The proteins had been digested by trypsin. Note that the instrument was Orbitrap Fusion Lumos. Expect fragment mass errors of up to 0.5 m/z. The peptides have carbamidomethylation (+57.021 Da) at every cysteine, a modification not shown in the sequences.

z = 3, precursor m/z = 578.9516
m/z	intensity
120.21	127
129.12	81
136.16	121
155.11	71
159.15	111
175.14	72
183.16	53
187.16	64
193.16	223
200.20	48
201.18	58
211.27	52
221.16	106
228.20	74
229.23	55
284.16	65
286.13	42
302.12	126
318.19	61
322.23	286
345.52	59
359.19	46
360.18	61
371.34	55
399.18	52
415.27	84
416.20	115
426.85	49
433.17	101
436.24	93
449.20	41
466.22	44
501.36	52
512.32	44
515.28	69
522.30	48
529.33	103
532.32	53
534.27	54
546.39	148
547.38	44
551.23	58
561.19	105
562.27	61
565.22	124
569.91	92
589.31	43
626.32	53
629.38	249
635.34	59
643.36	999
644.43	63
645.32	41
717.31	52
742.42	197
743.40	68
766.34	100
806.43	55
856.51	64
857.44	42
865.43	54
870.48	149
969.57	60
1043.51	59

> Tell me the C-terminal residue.
The residue is arginine (R).

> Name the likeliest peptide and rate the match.
GYIDWMVQVPWNAR
Conf.: almost certain, 99%
Could also be: none in contention

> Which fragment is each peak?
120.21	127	none
129.12	81	none
136.16	121	imm(Y)
155.11	71	none
159.15	111	imm(W)
175.14	72	y1
183.16	53	none
187.16	64	none
193.16	223	a2
200.20	48	none
201.18	58	none
211.27	52	none
221.16	106	b2
228.20	74	y2-H2O
229.23	55	none
284.16	65	none
286.13	42	none
302.12	126	none
318.19	61	none
322.23	286	y5^2
345.52	59	none
359.19	46	none
360.18	61	y3
371.34	55	none
399.18	52	none
415.27	84	none
416.20	115	none
426.85	49	none
433.17	101	b7^2
436.24	93	none
449.20	41	b4
466.22	44	none
501.36	52	none
512.32	44	none
515.28	69	none
522.30	48	none
529.33	103	y4-NH3
532.32	53	none
534.27	54	none
546.39	148	y4
547.38	44	y4 M+1
551.23	58	none
561.19	105	none
562.27	61	none
565.22	124	none
569.91	92	none
589.31	43	none
626.32	53	y5-NH3
629.38	249	none
635.34	59	b5
643.36	999	y5
644.43	63	y5 M+1
645.32	41	none
717.31	52	none
742.42	197	y6
743.40	68	y6 M+1
766.34	100	b6
806.43	55	none
856.51	64	none
857.44	42	none
865.43	54	b7
870.48	149	y7
969.57	60	y8
1043.51	59	none

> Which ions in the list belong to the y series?
y1, y3, y4, y5, y6, y7 and y8.

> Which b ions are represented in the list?
b2, b4, b5, b6 and b7.

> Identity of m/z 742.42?
m/z 742.42 is y6: the last 6 residues (VPWNAR), charge 1+.

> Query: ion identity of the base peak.
Peak m/z 643.36 -> y5: the last 5 residues (PWNAR), charge 1+.